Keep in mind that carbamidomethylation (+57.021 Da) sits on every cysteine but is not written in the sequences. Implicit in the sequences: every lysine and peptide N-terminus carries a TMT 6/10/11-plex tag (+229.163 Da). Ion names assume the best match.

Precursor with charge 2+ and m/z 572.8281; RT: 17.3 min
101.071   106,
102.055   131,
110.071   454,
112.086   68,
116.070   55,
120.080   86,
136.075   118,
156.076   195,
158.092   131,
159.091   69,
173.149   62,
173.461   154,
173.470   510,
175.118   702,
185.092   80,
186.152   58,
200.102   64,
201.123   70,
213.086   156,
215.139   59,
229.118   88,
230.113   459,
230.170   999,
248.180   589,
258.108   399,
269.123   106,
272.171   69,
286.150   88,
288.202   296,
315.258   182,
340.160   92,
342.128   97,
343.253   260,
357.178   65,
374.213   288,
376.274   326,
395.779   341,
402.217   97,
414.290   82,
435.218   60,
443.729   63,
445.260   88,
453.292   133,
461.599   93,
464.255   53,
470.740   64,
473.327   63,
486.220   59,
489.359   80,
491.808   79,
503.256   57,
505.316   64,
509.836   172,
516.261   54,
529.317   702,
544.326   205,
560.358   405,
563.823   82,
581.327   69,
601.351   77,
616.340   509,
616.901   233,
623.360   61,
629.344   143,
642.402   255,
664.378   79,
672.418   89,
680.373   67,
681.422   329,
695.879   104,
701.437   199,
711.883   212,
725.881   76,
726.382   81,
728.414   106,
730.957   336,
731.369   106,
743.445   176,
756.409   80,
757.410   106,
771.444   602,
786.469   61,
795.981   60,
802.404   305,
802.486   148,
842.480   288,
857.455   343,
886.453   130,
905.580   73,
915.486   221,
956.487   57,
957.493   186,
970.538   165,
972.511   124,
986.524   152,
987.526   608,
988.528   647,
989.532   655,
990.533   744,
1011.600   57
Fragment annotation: y1 175.12; y3 374.21; y4 503.26; y5 616.34; y6 731.37; y7 802.40; b1 343.25; b2 414.29; b3 529.32; b4 642.40; b5 771.44; b6 842.48; b7 970.54; y1-NH3 158.09; y2-NH3 286.15; y6-H2O(2+) 357.18; a1 315.26; a5 743.45; precursor-H2O(2+) 563.82; imm(Q) 101.07; imm(E) 102.06; imm(R-NH3) 112.09; tag ion 230.17
Proposed peptide: LADIEAQR (0.99)
Elemental formula: C46[13C]4H86N13[15N]O16; Error: -3.0 ppm; Explained intensity: 32%; Bonds covered: 7 of 7; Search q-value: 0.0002; Protein's organism: Chaetomium thermophilum

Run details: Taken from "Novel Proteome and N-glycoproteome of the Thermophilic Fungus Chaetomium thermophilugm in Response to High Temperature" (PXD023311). Sample source (organism): Thermochaetoides thermophila. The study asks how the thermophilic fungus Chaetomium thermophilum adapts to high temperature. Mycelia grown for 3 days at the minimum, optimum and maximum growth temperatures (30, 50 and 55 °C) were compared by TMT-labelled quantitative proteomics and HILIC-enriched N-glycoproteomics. The sample: strain: CGMCC 3.17990; material: mycelium; medium: CCM medium; time: 3 days growth; temperature: 30, 50 and 55 °C mixed in one TMT set; fraction: 9. The sample was digested using trypsin. Setup: Q Exactive Plus, HCD.